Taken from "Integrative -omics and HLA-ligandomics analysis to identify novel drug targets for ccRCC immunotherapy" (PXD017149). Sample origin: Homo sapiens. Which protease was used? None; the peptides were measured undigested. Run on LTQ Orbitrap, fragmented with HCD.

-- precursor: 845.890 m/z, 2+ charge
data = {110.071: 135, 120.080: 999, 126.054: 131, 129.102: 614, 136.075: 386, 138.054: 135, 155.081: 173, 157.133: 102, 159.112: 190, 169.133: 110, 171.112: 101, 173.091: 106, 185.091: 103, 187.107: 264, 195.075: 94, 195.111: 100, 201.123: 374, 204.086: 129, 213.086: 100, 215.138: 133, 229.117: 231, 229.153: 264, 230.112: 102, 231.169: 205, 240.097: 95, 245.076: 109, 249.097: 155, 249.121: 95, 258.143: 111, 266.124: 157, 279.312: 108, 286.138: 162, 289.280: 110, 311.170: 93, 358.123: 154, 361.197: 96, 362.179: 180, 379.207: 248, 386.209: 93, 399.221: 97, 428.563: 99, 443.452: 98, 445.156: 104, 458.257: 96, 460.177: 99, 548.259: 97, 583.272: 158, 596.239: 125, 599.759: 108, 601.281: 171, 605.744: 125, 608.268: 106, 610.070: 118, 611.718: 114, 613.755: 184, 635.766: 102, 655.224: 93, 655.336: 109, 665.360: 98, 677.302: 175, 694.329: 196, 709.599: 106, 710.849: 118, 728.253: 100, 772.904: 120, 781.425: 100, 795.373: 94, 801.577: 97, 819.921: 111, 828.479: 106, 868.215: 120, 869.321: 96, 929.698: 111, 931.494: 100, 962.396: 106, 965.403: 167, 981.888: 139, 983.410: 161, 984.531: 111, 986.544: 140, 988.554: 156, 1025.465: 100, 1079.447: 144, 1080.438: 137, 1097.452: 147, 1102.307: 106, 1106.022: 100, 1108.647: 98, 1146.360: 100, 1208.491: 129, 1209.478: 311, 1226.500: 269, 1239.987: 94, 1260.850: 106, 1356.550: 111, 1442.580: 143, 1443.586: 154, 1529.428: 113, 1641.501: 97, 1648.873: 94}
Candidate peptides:
  QHIWESDSNEFSVI - 99%
Theoretical neutral mass: 1689.7635 Da
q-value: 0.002
Protein: Endoplasmin (HSP90B1, P14625)
Residues: 220-233
Organism: Homo sapiens
Interpreted peaks: 110.07 -> H immonium | 120.08 -> F immonium | 231.17 -> y2 | 249.10 -> b2-NH3 | 266.12 -> b2 | 361.20 -> b3-H2O | 362.18 -> b3-NH3 | 379.21 -> b3 | 548.26 -> b4-NH3 | 613.76 -> b10^2 | 677.30 -> b5-NH3 | 694.33 -> b5 | 795.37 -> y7 | 965.40 -> b8-H2O | 983.41 -> b8 | 1079.45 -> b9-H2O | 1080.44 -> b9-NH3 | 1097.45 -> b9 | 1208.49 -> b10-H2O | 1209.48 -> b10-NH3 | 1226.50 -> b10 | 1356.55 -> b11-NH3 | 1442.58 -> b12-H2O | 1443.59 -> b12-NH3